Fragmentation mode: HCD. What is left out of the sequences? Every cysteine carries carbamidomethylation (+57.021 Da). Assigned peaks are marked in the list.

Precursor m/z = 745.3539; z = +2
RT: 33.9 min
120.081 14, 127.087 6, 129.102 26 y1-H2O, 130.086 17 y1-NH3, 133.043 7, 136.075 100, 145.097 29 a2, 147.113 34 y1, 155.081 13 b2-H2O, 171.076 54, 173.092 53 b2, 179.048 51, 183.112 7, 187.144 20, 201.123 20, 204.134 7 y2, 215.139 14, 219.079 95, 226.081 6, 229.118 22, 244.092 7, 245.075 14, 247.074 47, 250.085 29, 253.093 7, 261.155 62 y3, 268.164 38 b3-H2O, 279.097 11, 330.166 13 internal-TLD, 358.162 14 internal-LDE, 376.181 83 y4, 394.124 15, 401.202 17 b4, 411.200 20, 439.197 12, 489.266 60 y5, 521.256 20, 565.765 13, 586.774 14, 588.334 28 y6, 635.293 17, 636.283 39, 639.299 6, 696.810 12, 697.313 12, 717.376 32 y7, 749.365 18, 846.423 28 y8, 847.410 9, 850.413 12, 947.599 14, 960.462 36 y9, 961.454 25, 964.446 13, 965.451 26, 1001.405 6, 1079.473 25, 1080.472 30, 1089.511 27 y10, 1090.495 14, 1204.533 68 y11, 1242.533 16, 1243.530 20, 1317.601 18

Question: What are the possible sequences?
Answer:
1) ATLDENEEVIDGGK | very high

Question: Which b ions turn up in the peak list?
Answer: b2 and b4.

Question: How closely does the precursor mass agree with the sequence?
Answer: Using the theoretical m/z of 745.3545, one obtains an error of -0.8 ppm.

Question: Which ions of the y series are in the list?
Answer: y1, y2, y3, y4, y5, y6, y7, y8, y9, y10 and y11.